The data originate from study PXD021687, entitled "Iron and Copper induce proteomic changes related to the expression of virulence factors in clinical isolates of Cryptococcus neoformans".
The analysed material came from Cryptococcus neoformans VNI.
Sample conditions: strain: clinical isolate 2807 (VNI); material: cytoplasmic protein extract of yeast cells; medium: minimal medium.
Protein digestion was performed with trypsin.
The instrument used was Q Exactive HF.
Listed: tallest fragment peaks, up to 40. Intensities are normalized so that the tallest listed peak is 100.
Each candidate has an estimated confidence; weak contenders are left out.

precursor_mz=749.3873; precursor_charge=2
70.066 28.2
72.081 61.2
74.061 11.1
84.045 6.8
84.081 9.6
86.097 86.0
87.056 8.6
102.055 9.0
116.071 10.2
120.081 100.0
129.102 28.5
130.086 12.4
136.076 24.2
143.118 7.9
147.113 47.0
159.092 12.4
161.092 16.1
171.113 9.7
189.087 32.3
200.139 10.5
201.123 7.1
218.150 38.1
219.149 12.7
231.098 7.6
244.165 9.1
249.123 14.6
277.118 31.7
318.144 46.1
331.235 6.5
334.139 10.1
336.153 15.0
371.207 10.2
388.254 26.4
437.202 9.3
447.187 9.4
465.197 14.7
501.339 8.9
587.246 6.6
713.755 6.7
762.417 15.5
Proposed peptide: TSFEGTLNM(ox)LGLAK
Match probability: 99%
Not ruled out: none close
Cleavages seen: 9 of 13
Species: Cryptococcus neoformans
Precursor neutral mass: 1496.760 Da
Marked peaks: 74.061 a1, 84.045 imm E-H2O, 84.081 imm K-NH3, 86.097 imm L/I, 87.056 imm N, 102.055 imm E, 120.081 imm F, 129.102 y1-H2O, 130.086 y1-NH3, 143.118 int(LG-CO), 147.113 y1, 161.092 a2, 171.113 int(LG), 189.087 b2, 200.139 y2-H2O, 201.123 y2-NH3, 218.150 y2, 249.123 int(FE-CO), 277.118 int(FE), 318.144 b3-H2O, 331.235 y3, 334.139 int(FEG), 336.153 b3, 388.254 y4, 437.202 a4, 447.187 b4-H2O, 465.197 b4, 501.339 y5, 762.417 y7